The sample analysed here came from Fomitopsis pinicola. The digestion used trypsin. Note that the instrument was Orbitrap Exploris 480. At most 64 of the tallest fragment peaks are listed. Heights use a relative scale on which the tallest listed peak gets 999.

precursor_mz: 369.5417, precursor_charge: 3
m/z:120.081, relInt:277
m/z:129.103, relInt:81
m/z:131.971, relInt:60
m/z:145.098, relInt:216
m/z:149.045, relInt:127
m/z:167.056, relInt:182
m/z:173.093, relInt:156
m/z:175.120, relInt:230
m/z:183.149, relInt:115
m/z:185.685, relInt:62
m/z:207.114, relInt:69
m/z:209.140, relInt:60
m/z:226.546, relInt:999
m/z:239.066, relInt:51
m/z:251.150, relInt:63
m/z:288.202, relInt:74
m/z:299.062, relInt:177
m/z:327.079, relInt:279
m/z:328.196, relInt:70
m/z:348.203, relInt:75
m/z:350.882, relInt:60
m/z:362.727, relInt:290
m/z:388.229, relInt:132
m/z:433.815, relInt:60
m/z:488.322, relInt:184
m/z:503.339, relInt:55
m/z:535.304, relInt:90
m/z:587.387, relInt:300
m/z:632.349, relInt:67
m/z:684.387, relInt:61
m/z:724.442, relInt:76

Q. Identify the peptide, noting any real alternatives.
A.
1) KAGAFPFNVR, probability 0.99

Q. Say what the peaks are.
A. b3-H2O^2 = 120.08 | y1 = 175.12 | b4 = 328.20 | y3 = 388.23 | y4 = 535.30 | y5 = 632.35

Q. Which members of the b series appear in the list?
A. b4.

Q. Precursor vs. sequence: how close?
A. m/z (calc) = 369.5417; error = 0.0 ppm.